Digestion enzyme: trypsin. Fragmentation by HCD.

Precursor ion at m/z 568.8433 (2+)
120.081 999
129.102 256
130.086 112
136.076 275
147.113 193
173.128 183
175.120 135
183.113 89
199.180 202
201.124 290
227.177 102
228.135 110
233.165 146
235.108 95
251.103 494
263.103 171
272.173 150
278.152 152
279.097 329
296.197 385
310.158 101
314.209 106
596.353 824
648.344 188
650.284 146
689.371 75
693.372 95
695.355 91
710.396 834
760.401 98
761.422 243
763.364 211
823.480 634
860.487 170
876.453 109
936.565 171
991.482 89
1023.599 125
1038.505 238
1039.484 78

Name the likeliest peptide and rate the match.
LSIINPNLPR
ID confidence: almost certain, 99%

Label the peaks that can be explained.
y6 = 710.396; y5 = 596.353; y7 = 823.480; b3-H2O = 296.197; b2 = 201.124; int(II-CO) = 199.180; a2 = 173.128; y8 = 936.565; y2 = 272.173; y1 = 175.120; y9 = 1023.599; int(IN) = 228.135; b3 = 314.209; int(II) = 227.177; y6-NH3 = 693.372; b2-H2O = 183.113
Looks chimeric with: FDILDQEMK [z=2] - y1 = 147.113; b2 = 263.103; y2 = 278.152; y5 = 650.284; y6 = 763.364; y7 = 876.453; y8 = 991.482